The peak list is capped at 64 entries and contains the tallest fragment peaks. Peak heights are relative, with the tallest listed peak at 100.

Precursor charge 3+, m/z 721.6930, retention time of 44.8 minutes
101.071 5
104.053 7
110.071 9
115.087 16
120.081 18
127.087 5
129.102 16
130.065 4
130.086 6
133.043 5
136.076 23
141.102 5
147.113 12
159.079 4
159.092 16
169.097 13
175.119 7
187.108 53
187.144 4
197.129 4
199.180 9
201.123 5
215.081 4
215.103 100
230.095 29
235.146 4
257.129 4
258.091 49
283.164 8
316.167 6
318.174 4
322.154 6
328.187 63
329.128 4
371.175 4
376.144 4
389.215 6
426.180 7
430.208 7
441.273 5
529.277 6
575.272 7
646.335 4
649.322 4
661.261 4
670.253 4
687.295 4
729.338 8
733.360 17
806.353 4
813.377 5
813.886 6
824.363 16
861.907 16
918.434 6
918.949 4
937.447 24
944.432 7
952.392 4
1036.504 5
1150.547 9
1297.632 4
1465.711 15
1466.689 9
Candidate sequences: {"DVILPC(cam)PAFNVIN(-nh3)GGSHAGNK": "70%", "other": "30%"}
Annotated peaks: imm(H) = 110.071 | imm(F) = 120.081 | y1-H2O+ = 129.102 | y1-NH3+ = 130.086 | imm(C(cam)) = 133.043 | internal PA-CO = 141.102 | y1+ = 147.113 | internal PA = 169.097 | a2+ = 187.108 | b2+ = 215.103 | internal PC(cam)-CO = 230.095 | internal PC(cam) = 258.091 | internal PAF = 316.167 | y3+ = 318.174 | b3+ = 328.187 | internal C(cam)PA = 329.128 | internal LPC(cam) = 371.175 | y4+ = 389.215 | internal PC(cam)PA = 426.180 | internal PAFN = 430.208 | b4+ = 441.273 | internal PAFNV = 529.277 | y13++ = 649.322 | internal PC(cam)PAFN = 687.295 | y15++ = 733.360 | y9-H2O+ = 806.353 | y16++ = 813.377 | y9+ = 824.363 | y17++ = 861.907 | y18++ = 918.434 | y10+ = 937.447 | y11+ = 1036.504 | y12+ = 1150.547 | y13+ = 1297.632 | y15+ = 1465.711

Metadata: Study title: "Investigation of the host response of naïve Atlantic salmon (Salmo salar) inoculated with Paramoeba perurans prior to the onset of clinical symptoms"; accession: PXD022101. Material from Salmo salar was analysed. Sample details: material: blood serum. The proteins underwent trypsin digestion. Tandem mass spectra were obtained on Q Exactive by means of HCD fragmentation.